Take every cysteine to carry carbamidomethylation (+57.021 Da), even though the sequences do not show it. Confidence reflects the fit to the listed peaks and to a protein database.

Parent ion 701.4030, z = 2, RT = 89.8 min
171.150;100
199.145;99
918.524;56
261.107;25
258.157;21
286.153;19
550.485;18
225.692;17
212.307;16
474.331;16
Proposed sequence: VVVWSEVETLLK (0.90)
Modifications: none | Chemical formula: C66H108N14O19 | Theoretical neutral mass: 1400.7915 Da | Share of listed intensity explained: 75% | Backbone bonds with an ion: 3 of 11 | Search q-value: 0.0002 | Protein's organism: Streptococcus pneumoniae | Precursor neutral mass: 1400.791 Da
Peak annotations:
171.150: a2
199.145: b2
286.153: VW internal
474.331: y4
918.524: y8

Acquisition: The study covers Streptococcus pneumoniae TIGR4 and Streptococcus pneumoniae D39. Cell lysates of Streptococcus pneumoniae strains TIGR4, a TIGR4 prp deletion mutant and D39 were fractionated by size-exclusion chromatography to identify an unknown protease. Protein bands from SDS-PAGE of the collected fractions were excised and identified by LC-MS/MS. Experimental condition: strain: TIGR4; genotype: wild type; material: cell lysate; extract: size-exclusion fractions 4-5, >10 kDa, SDS-PAGE band. The peptides come from proteins digested with trypsin. Acquired on Q Exactive HF.